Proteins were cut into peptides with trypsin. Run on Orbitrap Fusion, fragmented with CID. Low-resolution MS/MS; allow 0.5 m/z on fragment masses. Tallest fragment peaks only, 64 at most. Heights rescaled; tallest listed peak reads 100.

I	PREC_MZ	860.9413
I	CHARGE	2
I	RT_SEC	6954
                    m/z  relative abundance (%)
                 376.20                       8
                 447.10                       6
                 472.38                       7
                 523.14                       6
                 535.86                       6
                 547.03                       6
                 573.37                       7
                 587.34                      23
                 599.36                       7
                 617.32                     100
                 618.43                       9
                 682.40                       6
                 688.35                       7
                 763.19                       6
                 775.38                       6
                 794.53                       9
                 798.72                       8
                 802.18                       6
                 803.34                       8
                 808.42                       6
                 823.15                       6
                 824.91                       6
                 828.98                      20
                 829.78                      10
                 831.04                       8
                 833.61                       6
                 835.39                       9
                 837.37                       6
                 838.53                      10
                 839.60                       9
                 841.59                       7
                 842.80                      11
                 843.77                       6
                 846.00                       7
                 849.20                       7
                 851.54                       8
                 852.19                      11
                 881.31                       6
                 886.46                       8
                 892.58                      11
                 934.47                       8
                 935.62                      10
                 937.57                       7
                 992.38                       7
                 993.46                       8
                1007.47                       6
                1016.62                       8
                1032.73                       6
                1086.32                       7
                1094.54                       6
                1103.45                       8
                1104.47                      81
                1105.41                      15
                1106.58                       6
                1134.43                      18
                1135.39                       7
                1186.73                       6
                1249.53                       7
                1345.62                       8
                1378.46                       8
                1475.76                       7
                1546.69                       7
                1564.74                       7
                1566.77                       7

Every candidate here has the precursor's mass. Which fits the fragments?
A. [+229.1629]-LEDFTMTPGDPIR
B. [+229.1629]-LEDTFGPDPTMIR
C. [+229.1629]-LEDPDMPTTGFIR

B ([+229.1629]-LEDTFGPDPTMIR). How many b and y ions match? 8 for A, 13 for B and 6 for C.

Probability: 99%
Labelled peaks: 617.32 (y_5), 1104.47 (b_8), 587.34 (b_3), 1134.43 (y_10), 1105.41 (b_8 M+1), 852.19 (precursor-H2O^2), 892.58 (b_6), 835.39 (b_5), 618.43 (y_5 M+1), 1378.46 (y_12), 886.46 (y_8), 599.36 (y_5-H2O), 1249.53 (y_11), 1546.69 (b_12), 688.35 (b_4), 472.38 (b_2), 1135.39 (y_10 M+1)